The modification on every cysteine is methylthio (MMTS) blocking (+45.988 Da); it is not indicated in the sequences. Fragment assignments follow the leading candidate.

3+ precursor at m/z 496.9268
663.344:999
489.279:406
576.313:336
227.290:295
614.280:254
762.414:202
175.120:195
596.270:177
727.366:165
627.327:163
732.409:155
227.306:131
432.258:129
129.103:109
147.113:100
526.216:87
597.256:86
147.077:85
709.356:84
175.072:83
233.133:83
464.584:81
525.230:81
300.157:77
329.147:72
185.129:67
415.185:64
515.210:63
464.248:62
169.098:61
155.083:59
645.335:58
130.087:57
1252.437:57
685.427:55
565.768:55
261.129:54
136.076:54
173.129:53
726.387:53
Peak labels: 147.08 (SS-CO internal), 175.07 (SS internal), 175.12 (y1), 185.13 (AL internal), 300.16 (AEV internal), 329.15 (b3), 415.19 (AEVD internal), 432.26 (y4), 489.28 (y5), 525.23 (b5-H2O), 526.22 (b5-NH3), 576.31 (y6), 596.27 (b6-H2O), 597.26 (b6-NH3), 614.28 (b6), 645.34 (y13(2+)), 663.34 (y7), 709.36 (b7-H2O), 727.37 (b7), 762.41 (y8)
Leading candidate: QAEVDALVSSGGSIR
Match probability: 99%
Modifications: none
Calculated mass: 1487.7580 Da
Intensity explained: 67%
Bonds covered: 9 of 14

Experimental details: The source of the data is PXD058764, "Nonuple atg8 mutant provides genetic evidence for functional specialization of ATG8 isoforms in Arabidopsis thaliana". The sample originates from Arabidopsis thaliana. Conditions of this sample: strain: Col-0; material: seedlings, 7-day-old; extract: streptavidin pull-down of biotinylated proteins, on-bead trypsin digest. Proteins were cut into peptides with trypsin. The mass spectrometer used was Orbitrap Exploris 480, with HCD as the fragmentation method.